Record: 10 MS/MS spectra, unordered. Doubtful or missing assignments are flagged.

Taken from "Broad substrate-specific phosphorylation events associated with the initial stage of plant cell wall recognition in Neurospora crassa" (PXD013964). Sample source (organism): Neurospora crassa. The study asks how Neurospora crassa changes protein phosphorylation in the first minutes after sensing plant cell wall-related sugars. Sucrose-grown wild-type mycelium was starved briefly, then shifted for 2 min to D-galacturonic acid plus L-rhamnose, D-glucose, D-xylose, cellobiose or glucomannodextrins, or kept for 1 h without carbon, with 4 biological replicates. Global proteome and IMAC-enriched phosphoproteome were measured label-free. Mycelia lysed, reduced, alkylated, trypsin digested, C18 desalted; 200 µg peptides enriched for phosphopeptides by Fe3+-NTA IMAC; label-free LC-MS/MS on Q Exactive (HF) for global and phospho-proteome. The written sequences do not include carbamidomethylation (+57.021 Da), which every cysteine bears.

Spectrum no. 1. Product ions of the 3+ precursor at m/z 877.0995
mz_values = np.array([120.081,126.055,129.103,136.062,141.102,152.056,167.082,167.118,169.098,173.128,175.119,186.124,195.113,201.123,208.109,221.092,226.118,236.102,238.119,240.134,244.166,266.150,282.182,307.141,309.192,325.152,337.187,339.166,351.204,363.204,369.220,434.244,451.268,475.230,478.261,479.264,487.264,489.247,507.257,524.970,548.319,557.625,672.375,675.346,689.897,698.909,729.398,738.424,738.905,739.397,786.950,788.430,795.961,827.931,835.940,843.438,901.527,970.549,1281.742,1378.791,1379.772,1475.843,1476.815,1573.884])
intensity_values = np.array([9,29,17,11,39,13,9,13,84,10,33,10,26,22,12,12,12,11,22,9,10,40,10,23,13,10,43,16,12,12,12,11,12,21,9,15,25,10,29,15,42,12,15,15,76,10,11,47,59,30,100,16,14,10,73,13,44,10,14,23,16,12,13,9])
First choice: unknown

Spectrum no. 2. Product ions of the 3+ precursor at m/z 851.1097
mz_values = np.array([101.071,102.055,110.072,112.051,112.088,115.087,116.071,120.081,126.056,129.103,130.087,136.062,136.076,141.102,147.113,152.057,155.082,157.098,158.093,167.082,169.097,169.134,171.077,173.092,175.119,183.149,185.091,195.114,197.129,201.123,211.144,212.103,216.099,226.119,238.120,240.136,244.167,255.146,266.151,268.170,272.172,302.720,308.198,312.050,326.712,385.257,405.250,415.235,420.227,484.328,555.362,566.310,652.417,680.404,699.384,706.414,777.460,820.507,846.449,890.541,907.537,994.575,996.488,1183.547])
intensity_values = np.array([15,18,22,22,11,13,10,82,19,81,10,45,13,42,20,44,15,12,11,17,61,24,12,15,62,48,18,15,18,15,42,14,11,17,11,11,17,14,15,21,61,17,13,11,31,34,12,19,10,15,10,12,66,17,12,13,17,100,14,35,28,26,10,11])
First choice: IPPPLSTIAPSTS(ph)NTSSPAPAVIPR 30%; alternatively IPPPLSTIAPSTSNT(ph)SSPAPAVIPR 30%; alternatively IPPPLSTIAPS(ph)TSNTSSPAPAVIPR 20%; alternatively IPPPLSTIAPST(ph)SNTSSPAPAVIPR 10%
The peaks do not settle the modification site.
Peak assignments, assuming the first:
175.119: y1
272.172: y2
385.257: y3
484.328: y4
555.362: y5
652.417: y6
326.712: y6^2
820.507: y8
907.537: y9
994.575: y10
211.144: b2
308.198: b3
405.250: b4
706.414: b7
890.541: b9
158.093: y1-NH3
255.146: y2-NH3
183.149: a2
240.136: int APA
266.151: int PAP
268.170: int PAV
112.088: imm(R-NH3)

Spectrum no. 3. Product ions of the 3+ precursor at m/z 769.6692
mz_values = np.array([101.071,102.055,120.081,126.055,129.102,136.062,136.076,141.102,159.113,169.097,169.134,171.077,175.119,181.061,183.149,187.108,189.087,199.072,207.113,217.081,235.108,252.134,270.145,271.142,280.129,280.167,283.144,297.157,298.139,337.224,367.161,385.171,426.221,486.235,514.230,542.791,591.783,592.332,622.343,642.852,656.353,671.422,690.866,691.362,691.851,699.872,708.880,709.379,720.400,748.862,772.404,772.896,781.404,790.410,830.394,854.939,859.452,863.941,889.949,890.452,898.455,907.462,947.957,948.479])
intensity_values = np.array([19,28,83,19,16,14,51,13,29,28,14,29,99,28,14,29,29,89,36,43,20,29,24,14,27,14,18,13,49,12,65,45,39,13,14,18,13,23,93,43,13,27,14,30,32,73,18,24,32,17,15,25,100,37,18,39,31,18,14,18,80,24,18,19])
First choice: ES(ph)VSFYNTVSRPAS(ph)PVGGHR 40%; alternatively ESVSFYNTVS(ph)RPAS(ph)PVGGHR 25%; alternatively ESVS(ph)FYNTVSRPAS(ph)PVGGHR 20%
The peaks do not settle the modification site.
Peak assignments, assuming the first:
175.119: y1
426.221: y4
622.343: y6
691.362: y7-H3PO4
859.452: y9-H3PO4
591.783: y11-H2O^2
691.851: y13-H2O^2
708.880: y14-H3PO4^2
748.862: y14-H2O^2
790.410: y15-H3PO4^2
830.394: y15-H2O^2
863.941: y16-H3PO4^2
907.462: y17-H3PO4^2
947.957: y17-NH3^2
199.072: b2-H3PO4
298.139: b3-H3PO4
385.171: b4-H3PO4
102.055: a1
141.102: int PA-CO
159.113: int VS-CO
169.097: int PA
187.108: int VS
207.113: int SF-CO
235.108: int SF
120.081: imm(F)
136.076: imm(Y)
709.379: y14-H3PO4^2 isotope

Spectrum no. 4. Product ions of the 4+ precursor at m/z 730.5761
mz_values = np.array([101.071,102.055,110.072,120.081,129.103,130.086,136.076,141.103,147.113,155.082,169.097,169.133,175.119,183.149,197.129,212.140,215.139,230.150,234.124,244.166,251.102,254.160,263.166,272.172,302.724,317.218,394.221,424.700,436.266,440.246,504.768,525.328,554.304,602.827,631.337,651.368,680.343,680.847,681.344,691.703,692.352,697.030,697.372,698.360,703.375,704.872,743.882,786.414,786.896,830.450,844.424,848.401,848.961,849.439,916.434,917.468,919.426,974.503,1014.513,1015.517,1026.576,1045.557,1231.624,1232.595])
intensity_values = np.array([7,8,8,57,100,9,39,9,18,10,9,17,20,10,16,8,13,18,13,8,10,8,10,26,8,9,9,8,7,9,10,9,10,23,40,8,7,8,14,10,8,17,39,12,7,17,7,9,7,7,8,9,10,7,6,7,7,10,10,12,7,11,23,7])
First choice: no reliable match

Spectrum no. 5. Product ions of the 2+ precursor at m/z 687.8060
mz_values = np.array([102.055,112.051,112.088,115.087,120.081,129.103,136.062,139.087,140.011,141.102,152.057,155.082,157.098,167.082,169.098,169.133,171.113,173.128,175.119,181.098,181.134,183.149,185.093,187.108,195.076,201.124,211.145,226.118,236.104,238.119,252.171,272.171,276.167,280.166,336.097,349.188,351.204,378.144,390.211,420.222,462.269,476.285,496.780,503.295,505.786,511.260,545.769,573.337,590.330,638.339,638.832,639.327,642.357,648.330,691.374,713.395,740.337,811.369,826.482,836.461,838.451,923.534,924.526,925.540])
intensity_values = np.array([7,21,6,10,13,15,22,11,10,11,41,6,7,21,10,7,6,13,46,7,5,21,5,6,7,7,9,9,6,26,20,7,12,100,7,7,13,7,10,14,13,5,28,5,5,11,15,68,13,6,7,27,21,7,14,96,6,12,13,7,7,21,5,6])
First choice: VSS(ph)PLAS(ph)PSLTR 95%
Peak assignments:
175.119: y1
276.167: y2
476.285: y4
573.337: y5
740.337: y6
811.369: y7
511.260: y9^2
187.108: b2
642.357: y6-H3PO4
713.395: y7-H3PO4
826.482: y8-H3PO4
923.534: y9-H3PO4
462.269: y9-H3PO4^2
545.769: y10-H3PO4^2
169.098: b2-H2O
336.097: b3-H2O
378.144: int S(ph)PL
112.088: imm(R-NH3)
924.526: y9-H3PO4 isotope
925.540: y9-H3PO4 2nd isotope

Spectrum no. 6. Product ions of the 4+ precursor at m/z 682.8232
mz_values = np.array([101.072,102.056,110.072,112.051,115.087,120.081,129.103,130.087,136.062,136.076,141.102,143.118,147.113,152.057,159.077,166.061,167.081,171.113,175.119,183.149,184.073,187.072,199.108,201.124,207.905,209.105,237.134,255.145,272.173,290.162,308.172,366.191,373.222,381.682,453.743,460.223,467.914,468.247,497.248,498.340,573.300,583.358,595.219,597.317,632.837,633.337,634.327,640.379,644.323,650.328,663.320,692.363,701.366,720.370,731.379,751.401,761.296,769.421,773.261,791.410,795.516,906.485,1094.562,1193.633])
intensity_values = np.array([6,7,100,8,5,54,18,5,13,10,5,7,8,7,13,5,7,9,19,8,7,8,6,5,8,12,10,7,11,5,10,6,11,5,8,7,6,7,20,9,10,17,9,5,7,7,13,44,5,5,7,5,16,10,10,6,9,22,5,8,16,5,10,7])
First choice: not identified

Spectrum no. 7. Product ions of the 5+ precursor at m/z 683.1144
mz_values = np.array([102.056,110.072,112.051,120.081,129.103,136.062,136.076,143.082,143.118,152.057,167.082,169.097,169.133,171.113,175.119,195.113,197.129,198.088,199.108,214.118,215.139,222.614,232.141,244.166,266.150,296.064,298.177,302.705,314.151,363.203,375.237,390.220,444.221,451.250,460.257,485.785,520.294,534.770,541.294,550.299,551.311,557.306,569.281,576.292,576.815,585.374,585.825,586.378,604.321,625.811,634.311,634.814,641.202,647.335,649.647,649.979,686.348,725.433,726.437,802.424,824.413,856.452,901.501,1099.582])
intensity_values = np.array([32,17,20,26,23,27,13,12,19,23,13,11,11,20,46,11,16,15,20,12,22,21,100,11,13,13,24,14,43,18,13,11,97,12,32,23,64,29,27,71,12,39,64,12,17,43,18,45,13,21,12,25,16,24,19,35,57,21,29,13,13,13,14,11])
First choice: no reliable match

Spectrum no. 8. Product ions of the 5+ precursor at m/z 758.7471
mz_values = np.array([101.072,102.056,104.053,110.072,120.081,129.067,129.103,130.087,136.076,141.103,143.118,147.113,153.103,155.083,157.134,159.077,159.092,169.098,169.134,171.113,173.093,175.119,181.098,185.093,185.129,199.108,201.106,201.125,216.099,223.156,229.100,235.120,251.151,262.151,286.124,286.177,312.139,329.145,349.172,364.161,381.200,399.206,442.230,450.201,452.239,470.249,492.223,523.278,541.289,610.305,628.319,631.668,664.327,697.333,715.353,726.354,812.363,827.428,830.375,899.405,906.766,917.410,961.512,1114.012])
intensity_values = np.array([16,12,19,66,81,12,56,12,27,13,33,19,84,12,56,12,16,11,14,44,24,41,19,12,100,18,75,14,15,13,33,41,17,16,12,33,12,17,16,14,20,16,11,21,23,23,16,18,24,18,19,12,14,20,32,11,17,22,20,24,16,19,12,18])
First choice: no confident match

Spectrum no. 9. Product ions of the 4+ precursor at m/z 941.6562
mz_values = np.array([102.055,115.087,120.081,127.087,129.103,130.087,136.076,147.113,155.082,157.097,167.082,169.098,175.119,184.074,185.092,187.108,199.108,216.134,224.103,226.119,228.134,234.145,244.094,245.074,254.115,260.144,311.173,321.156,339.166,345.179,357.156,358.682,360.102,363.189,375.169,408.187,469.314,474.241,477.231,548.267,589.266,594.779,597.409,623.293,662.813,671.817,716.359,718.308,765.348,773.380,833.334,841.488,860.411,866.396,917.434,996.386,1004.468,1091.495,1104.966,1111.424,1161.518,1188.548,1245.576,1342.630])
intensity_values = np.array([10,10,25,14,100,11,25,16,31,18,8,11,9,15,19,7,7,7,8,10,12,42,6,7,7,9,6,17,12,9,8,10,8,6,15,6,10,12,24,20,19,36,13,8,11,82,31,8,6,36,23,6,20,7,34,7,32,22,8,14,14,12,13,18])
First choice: KMDVDEDYDDS(ph)GEEDKKGGIIPGPSSGSGPAANESK with an M+2 precursor 99%
Peak assignments:
147.113: y1
234.145: y2
363.189: y3
477.231: y4
548.267: y5
716.359: y7
358.682: y7^2
773.380: y8
860.411: y9
917.434: y10
1004.468: y11
1091.495: y12
1188.548: y13
594.779: y13^2
1245.576: y14
623.293: y14^2
1342.630: y15
671.817: y15^2
260.144: b2
375.169: b3
474.241: b4
589.266: b5
718.308: b6
833.334: b7
1111.424: b9
129.103: y1-H2O
130.087: y1-NH3
216.134: y2-H2O
345.179: y3-H2O
662.813: y15-H2O^2
357.156: b3-H2O
1104.966: b20-H3PO4^2
1161.518: b21-H3PO4^2
127.087: int PG-CO
155.082: int PG
157.097: int PS-CO
167.082: int PS-H2O
169.098: int PA
185.092: int PS
226.119: int GPA
228.134: int GGI
244.094: int NE
245.074: int DE
339.166: int PGPS
360.102: int DED
102.055: imm(E)
136.076: imm(Y)

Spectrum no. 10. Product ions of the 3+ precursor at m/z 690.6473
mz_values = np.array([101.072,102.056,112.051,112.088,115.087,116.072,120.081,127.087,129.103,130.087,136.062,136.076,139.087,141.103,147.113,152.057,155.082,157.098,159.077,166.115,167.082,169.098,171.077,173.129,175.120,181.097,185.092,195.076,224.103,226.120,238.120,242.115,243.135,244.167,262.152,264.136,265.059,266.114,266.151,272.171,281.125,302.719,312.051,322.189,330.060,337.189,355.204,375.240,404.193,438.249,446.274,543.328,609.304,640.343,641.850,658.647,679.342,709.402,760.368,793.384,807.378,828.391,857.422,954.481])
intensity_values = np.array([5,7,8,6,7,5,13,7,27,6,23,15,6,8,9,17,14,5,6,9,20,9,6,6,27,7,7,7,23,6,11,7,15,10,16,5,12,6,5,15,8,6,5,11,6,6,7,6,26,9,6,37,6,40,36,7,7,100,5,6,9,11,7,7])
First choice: unassigned